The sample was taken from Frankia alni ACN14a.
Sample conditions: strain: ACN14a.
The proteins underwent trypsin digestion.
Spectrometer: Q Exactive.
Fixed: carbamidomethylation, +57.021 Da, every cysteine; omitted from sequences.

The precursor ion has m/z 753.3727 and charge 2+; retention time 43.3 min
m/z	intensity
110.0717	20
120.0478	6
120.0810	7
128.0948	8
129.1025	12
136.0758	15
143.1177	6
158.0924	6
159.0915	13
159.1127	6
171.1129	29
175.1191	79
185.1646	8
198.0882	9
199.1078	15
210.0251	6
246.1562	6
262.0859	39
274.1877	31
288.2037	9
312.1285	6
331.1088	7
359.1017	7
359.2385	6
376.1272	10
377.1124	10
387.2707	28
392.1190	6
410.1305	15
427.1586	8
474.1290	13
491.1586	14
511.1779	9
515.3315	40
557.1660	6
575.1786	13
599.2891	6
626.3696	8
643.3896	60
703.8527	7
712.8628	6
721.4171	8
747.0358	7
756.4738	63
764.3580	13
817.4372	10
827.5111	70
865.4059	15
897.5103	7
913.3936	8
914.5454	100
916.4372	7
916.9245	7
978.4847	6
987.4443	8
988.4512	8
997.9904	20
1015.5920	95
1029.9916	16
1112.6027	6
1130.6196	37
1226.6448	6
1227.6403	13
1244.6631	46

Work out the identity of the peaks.
y1 +R (175.12), y2 +V (274.19), y3 +L (387.27), y4 +Q (515.33), y5 +Q (643.39), y6 +L (756.47), y7 +A (827.51), y8 +S (914.55), y9 +T (1015.59), y10 +D (1130.62), y11 +N (1244.66), b3 +GGM[Oxidation] (262.09), b4 +N (376.13), b5 +D (491.16), y1-NH3 (158.09), y5-NH3 (626.37), y8-NH3 (897.51), y10-H2O (1112.60), y11-H2O (1226.64), y11-NH3 (1227.64), b3-CH4SO (198.09), b4-CH4SO (312.13), b4-NH3 (359.10), b5-CH4SO (427.16), b5-NH3 (474.13), b6-NH3 (575.18), M[Oxidation]ND internal (377.11)

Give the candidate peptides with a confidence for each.
- GGM[Oxidation]NDTSALQQLVR (prob. 99%)

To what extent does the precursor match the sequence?
m/z (calc) = 753.3725; error = +0.3 ppm.

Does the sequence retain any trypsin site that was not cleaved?
None present.